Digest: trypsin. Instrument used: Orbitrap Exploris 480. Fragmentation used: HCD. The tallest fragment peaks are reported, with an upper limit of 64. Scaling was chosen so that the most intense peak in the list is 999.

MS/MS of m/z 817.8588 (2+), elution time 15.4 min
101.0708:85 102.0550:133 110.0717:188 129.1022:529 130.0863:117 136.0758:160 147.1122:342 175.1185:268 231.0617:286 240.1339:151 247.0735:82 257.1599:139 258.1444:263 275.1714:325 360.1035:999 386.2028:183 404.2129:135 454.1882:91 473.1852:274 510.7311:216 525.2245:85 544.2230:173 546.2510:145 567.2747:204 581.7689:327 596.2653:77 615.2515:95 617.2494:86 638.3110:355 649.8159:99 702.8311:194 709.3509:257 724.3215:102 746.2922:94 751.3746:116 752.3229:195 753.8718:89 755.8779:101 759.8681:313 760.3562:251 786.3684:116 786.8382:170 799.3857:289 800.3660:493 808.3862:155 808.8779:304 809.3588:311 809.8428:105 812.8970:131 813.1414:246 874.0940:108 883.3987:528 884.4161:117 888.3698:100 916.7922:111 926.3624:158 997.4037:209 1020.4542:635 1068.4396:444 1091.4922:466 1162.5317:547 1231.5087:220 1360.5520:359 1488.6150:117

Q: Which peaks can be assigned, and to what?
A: y1 +K = 147.11, y2 +Q = 275.17, y3 +E = 404.21, y4 +Y = 567.27, y5 +A = 638.31, y6 +A = 709.35, y7 +C[Propionamide] = 883.40, y8 +H = 1020.45, y8++ = 510.73, y9 +A = 1091.49, y9++ = 546.25, y10 +A = 1162.53, y10++ = 581.77, y12++ +EI = 702.83, b2 +DD = 231.06, b3 +E = 360.10, b4 +I = 473.19, b5 +A = 544.22, b7 +AH = 752.32, b8 +C[Propionamide] = 926.36, b9 +A = 997.40, b10 +A = 1068.44, b11 +Y = 1231.51, b12 +E = 1360.55, b13 +Q = 1488.62, y1-H2O = 129.10, y1-NH3 = 130.09, y2-H2O = 257.16, y2-NH3 = 258.14, y3-H2O = 386.20, a7 = 724.32, AAHC[Propionamide] internal = 454.19, immonium Q = 101.07, immonium E = 102.06, immonium H = 110.07, immonium Y = 136.08

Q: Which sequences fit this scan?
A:
1. DDEIAAHC[Propionamide]AAYEQK (confidence 90%)

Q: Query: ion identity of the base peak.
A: What appears at m/z 360.1035 is b3, namely the first 3 residues (DDE), charge 1+.

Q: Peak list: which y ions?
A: y1, y2, y3, y4, y5, y6, y7, y8, y9, y10 and y12.